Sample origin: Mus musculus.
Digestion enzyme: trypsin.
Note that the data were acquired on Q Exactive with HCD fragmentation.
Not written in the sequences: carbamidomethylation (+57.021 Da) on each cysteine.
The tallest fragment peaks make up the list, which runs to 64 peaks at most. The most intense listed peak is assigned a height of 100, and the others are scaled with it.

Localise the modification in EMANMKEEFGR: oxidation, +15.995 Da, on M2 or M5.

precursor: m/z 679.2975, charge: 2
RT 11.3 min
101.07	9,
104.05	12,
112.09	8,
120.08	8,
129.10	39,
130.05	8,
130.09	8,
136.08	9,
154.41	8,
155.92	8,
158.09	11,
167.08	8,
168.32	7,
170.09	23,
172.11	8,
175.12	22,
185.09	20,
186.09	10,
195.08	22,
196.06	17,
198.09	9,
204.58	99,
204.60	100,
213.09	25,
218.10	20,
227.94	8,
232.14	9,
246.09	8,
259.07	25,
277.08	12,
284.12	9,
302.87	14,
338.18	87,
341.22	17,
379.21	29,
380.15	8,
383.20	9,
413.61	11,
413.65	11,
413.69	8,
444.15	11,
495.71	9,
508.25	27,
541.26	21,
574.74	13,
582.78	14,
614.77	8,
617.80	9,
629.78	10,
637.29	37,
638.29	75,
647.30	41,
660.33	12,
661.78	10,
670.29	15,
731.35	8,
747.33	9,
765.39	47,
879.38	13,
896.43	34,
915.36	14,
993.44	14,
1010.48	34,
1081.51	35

Judged by y7 at 896.43, y8 at 1010.48 and y9 at 1081.51, the fit is to M2 and not to M5. The peptide is EM(+15.99)ANMKEEFGR; the site is M2.

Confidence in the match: 99%
Peak annotations:
Imm-M 104.05
Imm-R-NH3 112.09
Imm-F 120.08
y1-NH3 158.09
y1 175.12
b2-CH4SO 213.09
y2 232.14
b2-H2O 259.07
b2 277.08
b3-CH4SO 284.12
y3 379.21
y6++ 383.20
b4-H2O 444.15
y4 508.25
y9++ 541.26
y10-CH4SO++ 582.78
y10++ 614.77
y5 637.29
parent-CH4SO++ 647.30
parent-H2O++ 670.29
y6 765.39
y7 896.43
y8-NH3 993.44
y8 1010.48
y9 1081.51